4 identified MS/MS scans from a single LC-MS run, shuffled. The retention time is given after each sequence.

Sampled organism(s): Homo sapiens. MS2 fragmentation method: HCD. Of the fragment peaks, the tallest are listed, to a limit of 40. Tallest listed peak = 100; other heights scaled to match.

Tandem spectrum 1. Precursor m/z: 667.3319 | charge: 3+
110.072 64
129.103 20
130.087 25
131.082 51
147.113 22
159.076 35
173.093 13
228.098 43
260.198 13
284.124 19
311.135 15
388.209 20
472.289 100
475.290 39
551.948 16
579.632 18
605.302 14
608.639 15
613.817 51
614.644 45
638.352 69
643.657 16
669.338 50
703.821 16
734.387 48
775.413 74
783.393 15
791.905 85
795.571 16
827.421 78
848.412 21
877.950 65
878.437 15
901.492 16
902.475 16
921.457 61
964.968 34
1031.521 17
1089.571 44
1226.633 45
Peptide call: ASSTADIQHNTVHYGSALK (prob. 0.99)
Identified fragments: {"y14(2+)": 791.905, "y15(2+)": 827.421, "y7": 775.413, "y6": 638.352, "y16(2+)": 877.950, "imm(H)": 110.072, "y17(2+)": 921.457, "y11(2+)": 613.817, "a2": 131.082, "y12-17(2+)": 669.338, "y13(2+)": 734.387, "y17(3+)": 614.644, "y11": 1226.633, "y10": 1089.571, "b3-18": 228.098, "y5": 475.290, "b2": 159.076, "y18(2+)": 964.968, "y1-17": 130.087, "y1": 147.113, "y1-18": 129.103, "y7(2+)": 388.209, "y18(3+)": 643.657, "y14-17(2+)": 783.393, "y11-17(2+)": 605.302, "y2": 260.198, "int TA": 173.093}
RT (min): 27.5

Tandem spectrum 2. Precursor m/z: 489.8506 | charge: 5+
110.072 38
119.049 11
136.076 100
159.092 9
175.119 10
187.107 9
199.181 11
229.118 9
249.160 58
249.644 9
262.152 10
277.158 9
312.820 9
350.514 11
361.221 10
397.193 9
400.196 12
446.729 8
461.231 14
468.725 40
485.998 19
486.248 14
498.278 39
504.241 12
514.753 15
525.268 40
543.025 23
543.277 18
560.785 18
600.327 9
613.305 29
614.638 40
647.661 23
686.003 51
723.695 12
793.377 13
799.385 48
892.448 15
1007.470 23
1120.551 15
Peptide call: YLLDVHRPVGMDIHWDHVSR (prob. 0.99)
Identified fragments: {"imm(Y)": 136.076, "a2": 249.160, "y17(3+)": 686.003, "y6": 799.385, "y15(3+)": 614.638, "y7(2+)": 468.725, "y8(2+)": 525.268, "y4": 498.278, "imm(H)": 110.072, "y5": 613.305, "y16(3+)": 647.661, "parent-18(5+)": 486.248, "y18(3+)": 723.695, "y6(2+)": 400.196, "y8(3+)": 350.514, "y2": 262.152, "y1": 175.119, "y3": 361.221, "y4(2+)": 249.644, "y7(3+)": 312.820, "imm(W)": 159.092, "int LD": 229.118, "b2": 277.158, "int VS": 187.107}
RT (min): 39.0

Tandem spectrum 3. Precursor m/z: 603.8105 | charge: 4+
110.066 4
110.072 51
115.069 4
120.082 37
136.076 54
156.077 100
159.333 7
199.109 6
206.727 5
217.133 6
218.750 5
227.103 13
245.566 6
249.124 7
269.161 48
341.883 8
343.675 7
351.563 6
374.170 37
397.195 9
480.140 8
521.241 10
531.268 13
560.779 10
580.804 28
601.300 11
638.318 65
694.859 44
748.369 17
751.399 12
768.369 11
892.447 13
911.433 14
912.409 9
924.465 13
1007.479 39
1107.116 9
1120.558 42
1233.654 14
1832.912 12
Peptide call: FPEFVQYLLDVHRPVGMDIH (prob. 0.99)
Identified fragments: {"y1": 156.077, "y11(2+)": 638.318, "imm(Y)": 136.076, "imm(H)": 110.072, "y2": 269.161, "y12(2+)": 694.859, "b9-17": 1120.558, "b8-17": 1007.479, "b3": 374.170, "imm(F)": 120.082, "y10(2+)": 580.804, "b6": 748.369, "b7": 911.433, "y8": 924.465, "int PE": 227.103, "y9(2+)": 531.268, "y13(2+)": 751.399, "int PEFVQ": 601.300, "y7": 768.369, "b4": 521.241, "int PE-28": 199.109, "a2": 217.133}
RT (min): 54.0

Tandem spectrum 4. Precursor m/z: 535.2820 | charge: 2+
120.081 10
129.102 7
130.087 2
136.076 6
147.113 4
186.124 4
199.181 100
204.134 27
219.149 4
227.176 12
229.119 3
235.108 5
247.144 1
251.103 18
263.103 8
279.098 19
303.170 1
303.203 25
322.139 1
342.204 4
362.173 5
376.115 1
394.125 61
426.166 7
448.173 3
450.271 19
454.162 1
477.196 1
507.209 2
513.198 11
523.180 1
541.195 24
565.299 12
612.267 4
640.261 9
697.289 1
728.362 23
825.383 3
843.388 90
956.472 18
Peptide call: LIDYDFVGK (prob. 0.99)
Identified fragments: {"a2": 199.181, "y7": 843.388, "int DYD": 394.125, "y2": 204.134, "y3": 303.203, "int DYDF": 541.195, "y6": 728.362, "y4": 450.271, "int DY": 279.098, "int DY-28": 251.103, "y8": 956.472, "b2": 227.176, "y5": 565.299, "imm(F)": 120.081, "int DF": 263.103, "y1-18": 129.102, "int YDF": 426.166, "imm(Y)": 136.076, "int DFV": 362.173, "int DF-28": 235.108, "y2-18": 186.124, "y1": 147.113, "int FV-28": 219.149, "b3": 342.204, "y7-18": 825.383, "int ID": 229.119, "y1-17": 130.087, "int IDYD": 507.209, "int FV": 247.144}
RT (min): 36.7